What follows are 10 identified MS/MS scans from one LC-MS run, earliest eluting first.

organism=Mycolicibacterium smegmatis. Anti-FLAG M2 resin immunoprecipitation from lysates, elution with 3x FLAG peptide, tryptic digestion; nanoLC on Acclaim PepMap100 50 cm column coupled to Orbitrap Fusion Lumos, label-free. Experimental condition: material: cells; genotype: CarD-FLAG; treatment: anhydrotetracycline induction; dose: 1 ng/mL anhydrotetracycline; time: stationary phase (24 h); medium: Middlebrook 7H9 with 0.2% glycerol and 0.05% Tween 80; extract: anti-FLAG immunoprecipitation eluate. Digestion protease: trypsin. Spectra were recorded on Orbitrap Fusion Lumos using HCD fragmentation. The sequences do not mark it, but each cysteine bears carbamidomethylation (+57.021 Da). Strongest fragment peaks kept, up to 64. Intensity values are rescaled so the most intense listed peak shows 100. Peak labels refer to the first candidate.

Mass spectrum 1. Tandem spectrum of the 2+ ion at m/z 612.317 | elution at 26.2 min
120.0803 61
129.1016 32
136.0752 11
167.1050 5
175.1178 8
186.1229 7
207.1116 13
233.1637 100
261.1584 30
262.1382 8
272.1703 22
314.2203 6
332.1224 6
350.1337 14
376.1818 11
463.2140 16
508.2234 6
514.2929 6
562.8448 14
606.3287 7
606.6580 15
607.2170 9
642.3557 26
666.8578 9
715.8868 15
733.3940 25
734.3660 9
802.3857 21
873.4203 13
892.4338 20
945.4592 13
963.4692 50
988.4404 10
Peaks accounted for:
y4: 376.1818
y5: 463.2140
y8: 734.3660
y10: 892.4338
y11: 963.4692
b2: 261.1584
y1-H2O: 129.1016
y2-H2O: 186.1229
y11-H2O: 945.4592
a2: 233.1637
imm F: 120.0803
ID: FIAGTGTISGDGK 90%
Modified residues: none; Explained intensity: 56%; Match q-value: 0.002

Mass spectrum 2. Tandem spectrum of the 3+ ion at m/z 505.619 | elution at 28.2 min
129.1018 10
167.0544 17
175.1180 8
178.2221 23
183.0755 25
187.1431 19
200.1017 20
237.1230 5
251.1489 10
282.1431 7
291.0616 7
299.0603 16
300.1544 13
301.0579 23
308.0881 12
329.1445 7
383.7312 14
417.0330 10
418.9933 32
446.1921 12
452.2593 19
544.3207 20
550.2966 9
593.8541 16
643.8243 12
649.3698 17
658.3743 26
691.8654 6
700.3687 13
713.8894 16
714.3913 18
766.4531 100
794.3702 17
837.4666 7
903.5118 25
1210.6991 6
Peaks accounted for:
y7: 766.4531
y7++: 383.7312
y8: 903.5118
y8++: 452.2593
y10++: 544.3207
y11++: 593.8541
y12++: 658.3743
b2: 200.1017
b3: 329.1445
y12-H2O++: 649.3698
y13-NH3++: 713.8894
b2-NH3: 183.0755
internal IH: 251.1489
internal EVA-H2O: 282.1431
internal EVA: 300.1544
y13-NH3++ isotope: 714.3913
ID: AQEVAIHPALRPNV 90%
Modified residues: none; Explained intensity: 57%; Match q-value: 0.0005; Protein's organism: Mycolicibacterium smegmatis

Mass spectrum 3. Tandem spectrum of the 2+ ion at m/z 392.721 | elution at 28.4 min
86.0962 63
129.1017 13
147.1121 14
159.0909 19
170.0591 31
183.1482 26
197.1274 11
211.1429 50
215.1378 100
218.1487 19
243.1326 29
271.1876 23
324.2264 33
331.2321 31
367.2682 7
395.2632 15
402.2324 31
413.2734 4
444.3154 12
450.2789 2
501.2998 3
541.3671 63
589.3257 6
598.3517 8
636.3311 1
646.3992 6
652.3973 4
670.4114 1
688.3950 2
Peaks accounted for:
y1: 147.1121
y4: 402.2324
y5: 501.2998
y6: 598.3517
y1-H2O: 129.1017
imm W: 159.0909
ID: WPVPGTK 90%
Modified residues: none; Explained intensity: 14%; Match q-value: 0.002

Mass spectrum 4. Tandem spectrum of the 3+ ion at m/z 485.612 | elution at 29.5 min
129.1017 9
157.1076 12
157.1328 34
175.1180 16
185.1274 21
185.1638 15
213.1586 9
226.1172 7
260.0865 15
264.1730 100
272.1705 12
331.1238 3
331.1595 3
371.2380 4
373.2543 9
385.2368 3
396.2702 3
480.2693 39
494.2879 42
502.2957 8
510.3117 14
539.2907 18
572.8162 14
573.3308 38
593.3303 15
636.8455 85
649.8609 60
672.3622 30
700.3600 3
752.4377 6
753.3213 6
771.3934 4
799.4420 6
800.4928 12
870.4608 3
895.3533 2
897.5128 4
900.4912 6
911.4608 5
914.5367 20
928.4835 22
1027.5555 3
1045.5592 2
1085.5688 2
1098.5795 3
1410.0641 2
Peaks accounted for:
y1: 175.1180
y2: 272.1705
y4++: 264.1730
y6++: 385.2368
y8++: 494.2879
y11++: 649.8609
b5: 539.2907
b7: 799.4420
b8: 928.4835
b9: 1027.5555
y1-H2O: 157.1076
y4-NH3: 510.3117
y6-NH3: 752.4377
y9-NH3: 1085.5688
b4-NH3++: 226.1172
b8-NH3: 911.4608
a8: 900.4912
ID: RPVDAFLEVRPR 99%
Modified residues: none; Explained intensity: 45%; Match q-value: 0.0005; Protein's organism: Mycolicibacterium smegmatis
Another precursor seems to contribute: LASGDVNKVAEVVR, 3+, precursor 486.27. Ions: b2 185.1274, y3 373.2543, y4 502.2957, y5 573.3308, y7 800.4928, y8 914.5367

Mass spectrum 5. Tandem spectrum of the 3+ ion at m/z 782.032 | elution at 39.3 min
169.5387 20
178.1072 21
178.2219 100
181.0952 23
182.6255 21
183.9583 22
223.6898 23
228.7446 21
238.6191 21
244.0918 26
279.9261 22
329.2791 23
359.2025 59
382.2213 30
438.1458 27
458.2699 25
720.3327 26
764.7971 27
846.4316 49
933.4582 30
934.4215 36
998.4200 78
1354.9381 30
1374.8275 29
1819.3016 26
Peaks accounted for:
y3: 359.2025
y4: 458.2699
y6: 720.3327
y8: 998.4200
b8: 846.4316
b9: 933.4582
y8-CH4SO: 934.4215
internal GGE: 244.0918
ID: KGGEVEFVSADQVDYM[+15.9949]DVSPR 90%
Modified residues: oxidation on M16; Explained intensity: 40%; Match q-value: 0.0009; Protein's organism: Mycolicibacterium smegmatis

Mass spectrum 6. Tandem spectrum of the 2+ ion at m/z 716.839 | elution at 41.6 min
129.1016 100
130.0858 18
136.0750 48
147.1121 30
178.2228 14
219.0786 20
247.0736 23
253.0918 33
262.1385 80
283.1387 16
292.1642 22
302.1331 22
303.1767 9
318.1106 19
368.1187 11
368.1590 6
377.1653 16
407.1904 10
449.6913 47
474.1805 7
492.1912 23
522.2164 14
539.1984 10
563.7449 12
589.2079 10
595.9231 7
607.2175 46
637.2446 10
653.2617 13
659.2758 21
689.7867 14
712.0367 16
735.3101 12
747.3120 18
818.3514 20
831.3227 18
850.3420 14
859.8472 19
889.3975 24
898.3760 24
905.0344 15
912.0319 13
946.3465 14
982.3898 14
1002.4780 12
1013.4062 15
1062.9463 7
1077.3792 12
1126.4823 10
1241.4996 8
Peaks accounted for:
y3: 303.1767
y7: 747.3120
y8: 818.3514
y9: 889.3975
y10: 1002.4780
b3: 318.1106
ID: MADLLAADDVDGAR 90%
Modified residues: none; Explained intensity: 10%; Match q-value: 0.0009; Protein's organism: Mycolicibacterium smegmatis

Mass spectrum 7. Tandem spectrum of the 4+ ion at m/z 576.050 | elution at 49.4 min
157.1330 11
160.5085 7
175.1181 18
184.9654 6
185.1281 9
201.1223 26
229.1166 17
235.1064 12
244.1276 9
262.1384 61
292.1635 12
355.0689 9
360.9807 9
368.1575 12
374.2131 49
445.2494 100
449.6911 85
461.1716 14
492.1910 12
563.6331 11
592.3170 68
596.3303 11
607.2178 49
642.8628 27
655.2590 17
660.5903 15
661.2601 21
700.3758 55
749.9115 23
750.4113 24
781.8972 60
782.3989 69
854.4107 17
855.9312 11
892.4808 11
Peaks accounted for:
y1: 175.1181
y3: 374.2131
y4: 445.2494
y5: 592.3170
y7: 854.4107
b2: 185.1281
b14++: 781.8972
a2: 157.1330
b14++ isotope: 782.3989
ID: ALLKQHPEVSSWADFFAAQR 90%
Modified residues: none; Explained intensity: 41%; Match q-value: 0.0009; Protein's organism: Mycolicibacterium smegmatis

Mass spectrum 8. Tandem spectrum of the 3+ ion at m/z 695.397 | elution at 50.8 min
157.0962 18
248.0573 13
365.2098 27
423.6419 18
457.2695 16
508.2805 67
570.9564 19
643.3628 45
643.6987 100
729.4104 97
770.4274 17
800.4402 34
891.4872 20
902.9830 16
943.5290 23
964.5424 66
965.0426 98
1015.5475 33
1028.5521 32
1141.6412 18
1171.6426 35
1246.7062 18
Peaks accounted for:
y6: 729.4104
y6++: 365.2098
y7: 800.4402
y8++: 457.2695
y9: 1028.5521
y10: 1141.6412
y17++: 964.5424
y17+++: 643.3628
b2: 157.0962
b9: 943.5290
b11: 1171.6426
y17+++ isotope: 643.6987
y17++ isotope: 965.0426
ID: GVPSRLGYLLDLAPKDLEK 90%
Modified residues: none; Explained intensity: 73%; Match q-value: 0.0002; Protein's organism: Mycolicibacterium smegmatis

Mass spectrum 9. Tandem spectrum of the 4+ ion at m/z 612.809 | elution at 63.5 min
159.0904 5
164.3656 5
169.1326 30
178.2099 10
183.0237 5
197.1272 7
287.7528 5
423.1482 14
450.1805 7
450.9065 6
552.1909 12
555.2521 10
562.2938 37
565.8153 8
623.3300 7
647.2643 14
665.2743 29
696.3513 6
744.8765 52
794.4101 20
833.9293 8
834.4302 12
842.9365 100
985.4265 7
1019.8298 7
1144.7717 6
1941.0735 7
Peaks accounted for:
y8++: 565.8153
y9++: 623.3300
y11++: 744.8765
y12++: 794.4101
y13++: 842.9365
y13+++: 562.2938
b4: 423.1482
b5: 552.1909
b6: 665.2743
y13-H2O++: 833.9293
y13-NH3++: 834.4302
b6-H2O: 647.2643
internal VP-CO: 169.1326
internal VP: 197.1272
internal PVGWD: 555.2521
imm W: 159.0904
ID: YGSDELVPVGWDWFHRPLFK 90%
Modified residues: none; Explained intensity: 84%; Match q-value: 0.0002; Protein's organism: Mycolicibacterium smegmatis

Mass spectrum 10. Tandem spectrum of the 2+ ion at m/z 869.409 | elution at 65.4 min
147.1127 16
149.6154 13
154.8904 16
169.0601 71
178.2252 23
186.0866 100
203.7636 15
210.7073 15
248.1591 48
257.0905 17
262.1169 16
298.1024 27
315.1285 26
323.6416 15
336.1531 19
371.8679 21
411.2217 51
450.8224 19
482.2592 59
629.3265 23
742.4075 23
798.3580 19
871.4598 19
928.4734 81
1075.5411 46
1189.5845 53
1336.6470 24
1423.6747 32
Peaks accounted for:
y1: 147.1127
y2: 248.1591
y3: 411.2217
y4: 482.2592
y5: 629.3265
y6: 742.4075
y7: 871.4598
y8: 928.4734
y9: 1075.5411
y10: 1189.5845
y11: 1336.6470
y12: 1423.6747
b2: 186.0866
b3: 315.1285
b2-NH3: 169.0601
b3-NH3: 298.1024
internal FN: 262.1169
internal AYT: 336.1531
ID: GQESFNFGELFAYTK 99%
Modified residues: none; Explained intensity: 81%; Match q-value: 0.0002